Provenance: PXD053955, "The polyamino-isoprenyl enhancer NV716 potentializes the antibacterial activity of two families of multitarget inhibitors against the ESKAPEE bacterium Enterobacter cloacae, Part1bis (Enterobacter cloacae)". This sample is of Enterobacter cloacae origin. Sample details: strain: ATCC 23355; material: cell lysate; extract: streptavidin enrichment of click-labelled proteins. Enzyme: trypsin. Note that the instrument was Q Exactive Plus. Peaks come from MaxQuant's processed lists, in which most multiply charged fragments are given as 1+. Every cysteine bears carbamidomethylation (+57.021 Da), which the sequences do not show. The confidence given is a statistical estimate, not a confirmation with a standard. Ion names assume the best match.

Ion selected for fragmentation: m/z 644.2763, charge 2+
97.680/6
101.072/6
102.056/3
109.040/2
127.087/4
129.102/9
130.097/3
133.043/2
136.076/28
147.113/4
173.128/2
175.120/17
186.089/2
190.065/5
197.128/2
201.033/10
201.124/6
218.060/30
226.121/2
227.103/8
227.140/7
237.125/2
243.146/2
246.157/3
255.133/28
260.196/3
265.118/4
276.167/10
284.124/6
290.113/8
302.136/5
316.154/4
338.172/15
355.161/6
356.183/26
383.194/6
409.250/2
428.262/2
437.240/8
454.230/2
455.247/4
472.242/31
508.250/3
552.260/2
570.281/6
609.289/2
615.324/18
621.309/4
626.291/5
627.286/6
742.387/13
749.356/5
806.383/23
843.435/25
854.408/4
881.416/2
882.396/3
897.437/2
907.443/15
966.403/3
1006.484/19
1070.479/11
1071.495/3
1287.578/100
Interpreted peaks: 175.120: y1 +R; 246.157: y2 +A; 621.309: y5 +EM[Oxidation]V; 749.356: y6 +Q; 806.383: y7 +G; 907.443: y8 +T; 1070.479: y9 +Y; 218.060: b2 +GC; 428.262: y4-CH4SO; 742.387: y7-CH4SO; 843.435: y8-CH4SO; 190.065: a2; 101.072: imm Q; 102.056: imm E; 133.043: imm C(cam); 136.076: imm Y
Assignment: GCYTGQEM[Oxidation]VAR
Match confidence: secure, 99%
PTMs: oxidation on M8 | Error: -0.2 ppm | Share of listed intensity explained: 32% | Bond coverage: 7 of 10 | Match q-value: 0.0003 | Measured neutral mass: 1286.538 Da